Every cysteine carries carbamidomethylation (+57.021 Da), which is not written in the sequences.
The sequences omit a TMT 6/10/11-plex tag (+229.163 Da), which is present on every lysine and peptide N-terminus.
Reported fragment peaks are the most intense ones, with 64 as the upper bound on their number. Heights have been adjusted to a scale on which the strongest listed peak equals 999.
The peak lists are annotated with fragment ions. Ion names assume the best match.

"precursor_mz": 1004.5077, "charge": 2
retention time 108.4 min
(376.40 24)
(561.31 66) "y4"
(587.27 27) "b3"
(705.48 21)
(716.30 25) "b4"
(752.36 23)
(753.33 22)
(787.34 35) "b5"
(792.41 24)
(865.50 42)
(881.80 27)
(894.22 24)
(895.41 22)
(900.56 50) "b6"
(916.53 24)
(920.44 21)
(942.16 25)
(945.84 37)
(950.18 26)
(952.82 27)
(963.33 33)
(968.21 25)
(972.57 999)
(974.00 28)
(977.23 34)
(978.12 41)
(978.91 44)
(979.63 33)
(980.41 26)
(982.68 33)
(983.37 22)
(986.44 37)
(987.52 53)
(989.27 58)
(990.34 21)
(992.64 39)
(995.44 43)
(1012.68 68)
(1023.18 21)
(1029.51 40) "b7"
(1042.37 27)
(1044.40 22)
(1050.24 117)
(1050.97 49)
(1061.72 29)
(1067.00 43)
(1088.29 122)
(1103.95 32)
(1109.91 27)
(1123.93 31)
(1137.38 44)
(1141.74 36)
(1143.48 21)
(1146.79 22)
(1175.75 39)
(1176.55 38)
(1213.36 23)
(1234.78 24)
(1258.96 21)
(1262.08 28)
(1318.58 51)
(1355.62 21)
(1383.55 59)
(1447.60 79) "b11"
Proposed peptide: DLEEALEM[Oxidation]GVDWSLR
Est. probability: 0.90
Formula: C84[13C]4H139N20[15N]O30S
Theoretical neutral mass: 2006.9822 Da
Precursor mass error: +9.3 ppm
Matched intensity: 10%
From protein: RNA-splicing ligase RtcB homolog (RTCB, Q9Y3I0)
Residues: 167-181
Protein's organism: Homo sapiens
Order not shown by the fragments: D1-E3, M8-D11, W12-R15

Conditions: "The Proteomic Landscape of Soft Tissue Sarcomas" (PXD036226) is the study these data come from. Taxonomy: Homo sapiens. Recorded for this sample: material: formalin-fixed paraffin-embedded tumour tissue; clinical group: soft tissue sarcoma; mixed: 10 sarcoma patient samples plus pooled reference; fraction: high-pH fraction 05. Digestion: trypsin. Fragmentation was carried out by CID, with Orbitrap Fusion Lumos as the instrument. MS2 resolution: low (0.5 m/z tolerance).